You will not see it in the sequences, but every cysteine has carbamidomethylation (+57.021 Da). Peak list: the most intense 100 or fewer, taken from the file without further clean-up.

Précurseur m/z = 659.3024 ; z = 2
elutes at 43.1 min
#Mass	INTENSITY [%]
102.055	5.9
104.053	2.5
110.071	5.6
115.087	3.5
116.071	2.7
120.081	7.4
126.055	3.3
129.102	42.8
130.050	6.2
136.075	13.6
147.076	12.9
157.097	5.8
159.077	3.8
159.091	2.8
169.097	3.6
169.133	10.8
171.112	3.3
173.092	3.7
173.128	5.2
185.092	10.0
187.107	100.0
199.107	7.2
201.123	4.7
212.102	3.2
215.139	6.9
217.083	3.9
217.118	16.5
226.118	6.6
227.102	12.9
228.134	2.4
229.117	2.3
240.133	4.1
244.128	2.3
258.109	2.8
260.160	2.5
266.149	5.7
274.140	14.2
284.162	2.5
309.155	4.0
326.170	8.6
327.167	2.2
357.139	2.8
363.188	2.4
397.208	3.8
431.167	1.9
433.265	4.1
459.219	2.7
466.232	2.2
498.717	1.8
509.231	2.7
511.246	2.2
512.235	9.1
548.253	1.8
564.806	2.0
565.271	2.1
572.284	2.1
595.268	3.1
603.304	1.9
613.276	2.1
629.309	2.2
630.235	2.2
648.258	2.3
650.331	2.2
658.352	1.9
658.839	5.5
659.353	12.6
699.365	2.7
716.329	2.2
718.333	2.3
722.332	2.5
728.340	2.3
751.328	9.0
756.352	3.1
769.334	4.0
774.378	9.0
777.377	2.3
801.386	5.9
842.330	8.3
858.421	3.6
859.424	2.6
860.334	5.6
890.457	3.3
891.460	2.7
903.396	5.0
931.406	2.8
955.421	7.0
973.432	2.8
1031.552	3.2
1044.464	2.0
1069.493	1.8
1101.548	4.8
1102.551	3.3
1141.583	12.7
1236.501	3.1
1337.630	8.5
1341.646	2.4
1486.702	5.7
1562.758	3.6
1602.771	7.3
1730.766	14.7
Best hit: PEVADTCSLASPA 99%
Molecular formula: C54H88N14O22S; Error: -1.2 ppm; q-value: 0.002; Neutral mass: 1316.590 Da; Residues whose order the peaks leave open: P1-E2, C7-L9, P12-A13
Interpreted peaks: 187.107 -> y2, 274.140 -> y3, 227.102 -> b2, 326.170 -> b3, 397.208 -> b4, 512.235 -> b5, 613.276 -> b6, 973.432 -> b9, 1044.464 -> b10, 169.097 -> y2-18, 327.167 -> y4-18, 595.268 -> b6-18, 842.330 -> b8-18, 955.421 -> b9-18, 199.107 -> a2, 102.055 -> imm. E

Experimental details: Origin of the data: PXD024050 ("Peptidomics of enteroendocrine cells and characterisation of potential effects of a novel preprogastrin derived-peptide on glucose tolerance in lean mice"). The biological material was derived from Mus musculus. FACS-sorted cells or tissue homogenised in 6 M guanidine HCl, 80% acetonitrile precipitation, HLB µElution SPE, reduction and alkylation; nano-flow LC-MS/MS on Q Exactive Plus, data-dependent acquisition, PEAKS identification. Enzyme: none (no digestion step).